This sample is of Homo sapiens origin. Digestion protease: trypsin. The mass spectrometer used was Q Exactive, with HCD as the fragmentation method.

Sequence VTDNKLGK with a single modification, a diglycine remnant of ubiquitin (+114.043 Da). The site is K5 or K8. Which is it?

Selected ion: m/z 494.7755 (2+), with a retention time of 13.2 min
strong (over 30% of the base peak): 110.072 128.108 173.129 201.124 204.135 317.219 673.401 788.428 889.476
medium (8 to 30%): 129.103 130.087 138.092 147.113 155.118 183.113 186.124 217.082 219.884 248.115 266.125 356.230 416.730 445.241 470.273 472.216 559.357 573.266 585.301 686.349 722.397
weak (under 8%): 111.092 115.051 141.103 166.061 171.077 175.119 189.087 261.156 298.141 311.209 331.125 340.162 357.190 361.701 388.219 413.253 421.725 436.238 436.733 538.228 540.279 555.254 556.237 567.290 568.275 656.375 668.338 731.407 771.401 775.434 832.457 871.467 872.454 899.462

The modification lies on K5, hence VTDNK[GG]LGK. Compatible with y1 at 147.113, y2 at 204.135 and y3 at 317.219: K5. Not compatible: K8.

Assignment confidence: very high
Fragment matches:
a2: 173.129
y6: 788.428
y7: 889.476
y2: 204.135
b2: 201.124
y3: 317.219
y5: 673.401
y1-H2O: 129.103
y1: 147.113
y4: 559.357
DNK[GG] internal: 472.216
y7++: 445.241
y1-NH3: 130.087
TD internal: 217.082
K[GG]L internal: 356.230
NK[GG]L internal: 470.273
b2-H2O: 183.113
DNK[GG]L internal: 585.301
y2-H2O: 186.124
TDNK[GG] internal: 573.266
y6-NH3: 771.401
NK[GG] internal: 357.190
y7-H2O: 871.467
y7-H2O++: 436.238
TD-CO internal: 189.087
b3-H2O: 298.141
y7-NH3: 872.454
y5-NH3: 656.375
K[GG]LG internal: 413.253
TDN internal: 331.125
y7-NH3++: 436.733
b7++: 421.725